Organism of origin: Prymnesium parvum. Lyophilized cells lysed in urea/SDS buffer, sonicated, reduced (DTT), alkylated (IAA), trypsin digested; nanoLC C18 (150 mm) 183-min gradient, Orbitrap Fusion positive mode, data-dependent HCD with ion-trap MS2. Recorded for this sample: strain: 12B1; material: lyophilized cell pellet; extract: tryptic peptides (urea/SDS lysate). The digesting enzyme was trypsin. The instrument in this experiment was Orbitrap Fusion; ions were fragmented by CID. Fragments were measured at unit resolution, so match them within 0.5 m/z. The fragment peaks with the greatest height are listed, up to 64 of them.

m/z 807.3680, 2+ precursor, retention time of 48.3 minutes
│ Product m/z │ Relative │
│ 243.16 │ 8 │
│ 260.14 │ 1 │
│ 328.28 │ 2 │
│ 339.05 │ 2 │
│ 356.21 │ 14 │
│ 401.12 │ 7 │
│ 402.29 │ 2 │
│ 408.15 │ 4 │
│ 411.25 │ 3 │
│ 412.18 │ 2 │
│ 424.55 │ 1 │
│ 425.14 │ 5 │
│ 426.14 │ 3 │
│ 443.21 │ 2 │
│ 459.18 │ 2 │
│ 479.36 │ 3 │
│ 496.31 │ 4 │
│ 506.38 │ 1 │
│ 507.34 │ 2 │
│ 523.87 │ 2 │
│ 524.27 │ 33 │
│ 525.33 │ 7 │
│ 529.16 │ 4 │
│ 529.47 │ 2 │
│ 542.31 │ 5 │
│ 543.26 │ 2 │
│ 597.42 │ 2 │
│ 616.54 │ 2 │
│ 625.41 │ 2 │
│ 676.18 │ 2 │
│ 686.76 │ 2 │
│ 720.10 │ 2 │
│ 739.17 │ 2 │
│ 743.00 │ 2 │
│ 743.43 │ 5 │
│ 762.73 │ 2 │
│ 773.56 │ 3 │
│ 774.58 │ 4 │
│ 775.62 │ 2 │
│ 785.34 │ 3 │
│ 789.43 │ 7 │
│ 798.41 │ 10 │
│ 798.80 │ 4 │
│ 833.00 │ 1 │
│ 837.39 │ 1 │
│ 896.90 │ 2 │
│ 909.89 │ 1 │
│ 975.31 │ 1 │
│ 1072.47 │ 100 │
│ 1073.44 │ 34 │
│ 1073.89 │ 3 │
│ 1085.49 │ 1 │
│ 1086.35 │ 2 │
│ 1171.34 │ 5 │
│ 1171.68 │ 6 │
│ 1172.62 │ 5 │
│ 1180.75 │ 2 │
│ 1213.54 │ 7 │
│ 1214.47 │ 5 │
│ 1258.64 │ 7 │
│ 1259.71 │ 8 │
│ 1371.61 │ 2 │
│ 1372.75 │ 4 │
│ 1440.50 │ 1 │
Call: NQLSVPSDDEQPER
Certainty: 0.99
Calculated monoisotopic mass: 1612.7329 Da
Mass error: -7.1 ppm
Backbone bonds with an ion: 7 of 13
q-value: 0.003
Order taken from the database: N1-Q2, P6-D8, D9-E10, P12-R14
Peak annotations: y3 401.12; y4 529.16; y6 773.56; y9 1072.47; y10 1171.68; y11 1258.64; y12 1371.61; b2 243.16; b3 356.21; b4 443.21; b5 542.31; b10 1085.49; b11 1213.54; b3-NH3 339.05; b4-H2O 425.14; b5-H2O 524.27; prec-H2O²⁺ 798.41; y3 13C 402.29; b5 13C 543.26; y9 13C 1073.44; y10 13C 1172.62; b11 13C 1214.47